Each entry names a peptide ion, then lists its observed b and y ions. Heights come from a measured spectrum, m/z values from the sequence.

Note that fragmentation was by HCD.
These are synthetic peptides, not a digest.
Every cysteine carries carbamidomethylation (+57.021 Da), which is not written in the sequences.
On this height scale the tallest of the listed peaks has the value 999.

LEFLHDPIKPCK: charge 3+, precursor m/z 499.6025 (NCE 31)
147.113  105 [y1+]
243.134  675 [b2+]
307.143  43 [y2+]
371.718  330 [y6++]
378.190  21 [b6++]
390.202  49 [b3+]
404.196  404 [y3+]
429.231  48 [y7++]
497.761  593 [y8++]
532.291  121 [y4+]
554.303  236 [y9++]
627.837  999 [y10++]
640.345  21 [b5+]
645.375  48 [y5+]
692.358  564 [y11++]
742.428  367 [y6+]
755.372  100 [b6+]
857.455  131 [y7+]
994.514  59 [y8+]

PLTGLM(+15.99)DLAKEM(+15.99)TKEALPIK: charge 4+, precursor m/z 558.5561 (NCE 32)
147.113  526 [y1+]
211.144  567 [b2+]
260.197  104 [y2+]
312.192  112 [b3+]
357.250  429 [y3+]
369.213  79 [b4+]
399.758  62 [y7++]
482.297  218 [b5+]
496.622  80 [y13+++]
583.976  110 [y15+++]
587.964  67 [b16+++]
588.321  140 [y10++]
621.670  111 [y16+++]
625.658  63 [b17+++]
629.333  59 [b6+]
640.678  320 [y17+++]
652.368  174 [y11++]
670.413  178 [y6+]
674.360  999 [y18+++]
687.887  384 [y12++]
712.055  266 [y19+++]
717.354  56 [b13++]
744.360  187 [b7+]
801.942  248 [y14++]
875.460  139 [y15++]
881.442  55 [b16++]
937.984  69 [b17++]
960.513  85 [y17++]

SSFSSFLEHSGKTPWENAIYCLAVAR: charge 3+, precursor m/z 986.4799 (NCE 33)
175.071  94 [b2+]
175.119  230 [y1+]
246.156  94 [y2+]
322.140  135 [b3+]
345.224  87 [y3+]
409.172  69 [b4+]
416.262  133 [y4+]
496.204  30 [b5+]
529.346  144 [y5+]
643.272  22 [b6+]
689.376  356 [y6+]
698.331  42 [b13++]
756.356  44 [b7+]
781.893  50 [y13++]
832.417  39 [y14++]
852.440  999 [y7+]
885.399  43 [b8+]
896.464  26 [y15++]
904.418  51 [b16++]
924.975  19 [y16++]
965.524  531 [y8+]
968.491  57 [y17++]
996.958  29 [b18++]
1022.458  104 [b9+]
1036.561  313 [y9+]
1037.020  66 [y18++]
1053.500  27 [b19++]
1101.542  35 [y19++]
1109.490  83 [b10+]
1150.604  491 [y10+]
1158.084  41 [y20++]
1275.134  26 [y22++]
1279.646  332 [y11+]
1294.606  78 [b12+]
1318.650  27 [y23++]
1395.654  22 [b13+]
1465.726  105 [y12+]
1562.778  363 [y13+]
1663.826  69 [y14+]
1791.921  17 [y15+]
1848.943  16 [y16+]

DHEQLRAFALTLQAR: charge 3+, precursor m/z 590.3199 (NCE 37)
175.119  207 [y1+]
244.153  7 [y4++]
246.156  42 [y2+]
253.093  810 [b2+]
294.677  7 [y5++]
374.215  109 [y3+]
382.136  121 [b3+]
390.193  85 [b6++]
425.712  70 [b7++]
487.299  152 [y4+]
499.246  74 [b8++]
510.194  41 [b4+]
534.765  117 [b9++]
573.841  75 [y10++]
588.346  320 [y5+]
591.307  25 [b10++]
623.278  14 [b5+]
630.383  120 [y11++]
641.831  19 [b11++]
694.412  445 [y12++]
698.373  7 [b12++]
701.430  163 [y6+]
758.933  999 [y13++]
772.468  142 [y7+]
779.379  7 [b6+]
827.463  12 [y14++]
850.417  12 [b7+]
919.536  60 [y8+]
990.573  74 [y9+]
997.485  9 [b8+]
1068.522  32 [b9+]
1181.606  6 [b10+]

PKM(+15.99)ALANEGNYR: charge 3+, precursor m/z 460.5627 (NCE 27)
175.119  76 [y1+]
226.155  47 [b2+]
279.159  82 [b5++]
314.678  13 [b6++]
338.182  123 [y2+]
371.699  88 [b7++]
373.190  32 [b3+]
376.670  53 [y6++]
436.221  89 [b8++]
444.228  80 [b4+]
452.225  186 [y3+]
509.247  999 [y4+]
557.312  114 [b5+]
628.349  185 [b6+]
638.289  475 [y5+]
641.814  56 [y11++]
742.392  66 [b7+]
752.332  293 [y6+]
823.369  124 [y7+]

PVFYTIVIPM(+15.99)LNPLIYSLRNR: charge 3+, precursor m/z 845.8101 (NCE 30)
175.119  326 [y1+]
197.128  813 [b2+]
344.197  588 [b3+]
507.260  160 [b4+]
608.308  161 [b5+]
801.943  999 [y13++]
858.485  577 [y14++]
908.019  936 [y15++]
964.561  586 [y16++]
1015.085  799 [y17++]
1096.617  560 [y18++]
1170.151  666 [y19++]

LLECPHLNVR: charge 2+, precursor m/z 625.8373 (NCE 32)
175.119  115 [y1+]
227.175  302 [b2+]
274.187  20 [y2+]
319.690  166 [y5++]
356.218  137 [b3+]
368.217  196 [y6++]
388.230  90 [y3+]
448.232  208 [y7++]
501.314  168 [y4+]
512.753  186 [y8++]
516.249  26 [b4+]
569.295  170 [y9++]
638.373  154 [y5+]
735.426  999 [y6+]
895.457  381 [y7+]
1024.499  488 [y8+]
1076.556  23 [b9+]
1137.583  49 [y9+]